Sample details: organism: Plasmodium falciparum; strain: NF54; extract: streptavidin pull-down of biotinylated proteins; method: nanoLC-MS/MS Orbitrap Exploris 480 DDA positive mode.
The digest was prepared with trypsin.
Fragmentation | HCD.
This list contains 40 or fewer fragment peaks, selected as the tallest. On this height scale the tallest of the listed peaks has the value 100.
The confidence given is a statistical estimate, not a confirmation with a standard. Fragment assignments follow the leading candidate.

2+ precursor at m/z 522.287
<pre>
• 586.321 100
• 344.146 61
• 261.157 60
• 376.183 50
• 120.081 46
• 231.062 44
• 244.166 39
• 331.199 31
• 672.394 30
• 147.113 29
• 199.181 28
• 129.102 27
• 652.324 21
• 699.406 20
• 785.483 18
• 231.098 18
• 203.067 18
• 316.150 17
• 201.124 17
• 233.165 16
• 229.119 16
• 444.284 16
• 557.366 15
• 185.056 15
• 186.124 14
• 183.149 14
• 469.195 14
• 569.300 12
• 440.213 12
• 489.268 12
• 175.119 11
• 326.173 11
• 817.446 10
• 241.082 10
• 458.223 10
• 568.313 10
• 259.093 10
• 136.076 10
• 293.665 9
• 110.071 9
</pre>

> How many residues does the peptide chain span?
Length: 9 residues.

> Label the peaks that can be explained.
147.113,y_1 +K
244.166,y_2 +P
331.199,y_3 +S
444.284,y_4 +L
557.366,y_5 +I
672.394,y_6 +D
785.483,y_7 +L
259.093,b_2 +EE
129.102,y_1-H2O
241.082,b_2-H2O
469.195,b_4-H2O
231.098,a_2

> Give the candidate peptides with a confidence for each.
1. EELDILSPK (prob. 0.99)

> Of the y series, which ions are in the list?
y1, y2, y3, y4, y5, y6 and y7.

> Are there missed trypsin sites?
None present.

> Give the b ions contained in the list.
b2.